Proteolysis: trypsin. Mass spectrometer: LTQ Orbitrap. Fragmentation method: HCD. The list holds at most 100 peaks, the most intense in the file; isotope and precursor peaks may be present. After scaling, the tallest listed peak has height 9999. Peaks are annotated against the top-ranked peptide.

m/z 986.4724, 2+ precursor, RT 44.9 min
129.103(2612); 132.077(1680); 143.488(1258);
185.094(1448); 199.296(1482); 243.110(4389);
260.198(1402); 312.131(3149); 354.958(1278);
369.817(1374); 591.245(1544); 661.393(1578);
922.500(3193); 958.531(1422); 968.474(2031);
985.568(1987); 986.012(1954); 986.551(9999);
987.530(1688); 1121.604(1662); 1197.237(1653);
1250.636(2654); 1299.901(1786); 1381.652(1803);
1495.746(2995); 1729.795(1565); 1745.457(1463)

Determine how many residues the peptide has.
The peptide has 17 residues.

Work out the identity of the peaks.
{"260.198": "y2", "661.393": "y6", "922.500": "y8", "1121.604": "y10", "1250.636": "y11", "1381.652": "y12", "1495.746": "y13", "1729.795": "y15", "243.110": "b2", "591.245": "b5", "129.103": "y1-18", "312.131": "b3-18"}

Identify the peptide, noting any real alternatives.
#1 NQSFNMEQANFATQTLK	99%

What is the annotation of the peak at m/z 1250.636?
m/z: 1250.636 | Ion: y11 | Description: the last 11 residues (EQANFATQTLK), charge 1+

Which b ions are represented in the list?
b2 and b5.

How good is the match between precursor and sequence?
Error in ppm: +7.4 (calculated m/z 986.4651).